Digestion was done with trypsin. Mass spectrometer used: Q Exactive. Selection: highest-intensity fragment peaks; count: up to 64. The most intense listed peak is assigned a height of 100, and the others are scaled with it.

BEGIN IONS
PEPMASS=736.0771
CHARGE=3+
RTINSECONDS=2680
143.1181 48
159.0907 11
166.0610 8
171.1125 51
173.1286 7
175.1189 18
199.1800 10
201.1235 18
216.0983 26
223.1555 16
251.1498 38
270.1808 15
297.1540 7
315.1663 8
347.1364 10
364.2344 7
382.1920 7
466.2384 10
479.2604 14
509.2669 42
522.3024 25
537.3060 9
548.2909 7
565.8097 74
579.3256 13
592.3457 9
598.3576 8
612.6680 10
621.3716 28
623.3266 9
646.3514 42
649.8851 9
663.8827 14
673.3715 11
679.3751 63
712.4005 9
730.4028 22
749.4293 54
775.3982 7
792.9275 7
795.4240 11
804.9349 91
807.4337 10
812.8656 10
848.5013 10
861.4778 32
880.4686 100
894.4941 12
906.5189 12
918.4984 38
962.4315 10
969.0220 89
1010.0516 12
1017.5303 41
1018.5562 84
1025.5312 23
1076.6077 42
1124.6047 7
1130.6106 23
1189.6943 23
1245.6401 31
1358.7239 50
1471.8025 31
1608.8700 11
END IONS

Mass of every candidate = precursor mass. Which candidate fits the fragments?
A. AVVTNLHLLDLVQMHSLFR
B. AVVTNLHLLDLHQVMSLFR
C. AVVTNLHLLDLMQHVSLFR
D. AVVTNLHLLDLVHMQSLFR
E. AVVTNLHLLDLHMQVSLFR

(E)
Matched b and y ion counts: 22 for A, 24 for B, 23 for C, 22 for D and 26 for E.

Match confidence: 0.99
Peak labels: 880.4686 [y7] | 804.9349 [y13²⁺] | 969.0220 [y16²⁺] | 1018.5562 [y17²⁺] | 565.8097 [y9²⁺] | 679.3751 [y17³⁺] | 749.4293 [y6] | 171.1125 [b2] | 1358.7239 [y11] | 143.1181 [a2] | 1076.6077 [b10] | 509.2669 [y8²⁺] | 646.3514 [y16³⁺] | 1017.5303 [y8] | 251.1498 [internal LH] | 918.4984 [y15²⁺] | 861.4778 [y14²⁺] | 1245.6401 [y10] | 1471.8025 [y12] | 621.3716 [y5] | 216.0983 [internal TN] | 522.3024 [y4] | 1130.6106 [y9] | 1189.6943 [b11] | 730.4028 [prec-NH3³⁺] | 201.1235 [internal VT] | 175.1189 [y1] | 223.1555 [internal LH-CO] | 270.1808 [b3] | 663.8827 [b12²⁺] | 479.2604 [internal HLLD] | 1010.0516 [y17-NH3²⁺] | 1608.8700 [y13] | 848.5013 [b8] | 466.2384 [internal TNLH] | 623.3266 [y10²⁺] | 712.4005 [y18³⁺] | 598.3576 [b6] | 315.1663 [internal VTN] | 173.1286 [internal VT-CO] | 297.1540 [internal VTN-H2O] | 364.2344 [internal LHL] | 382.1920 [internal LHM]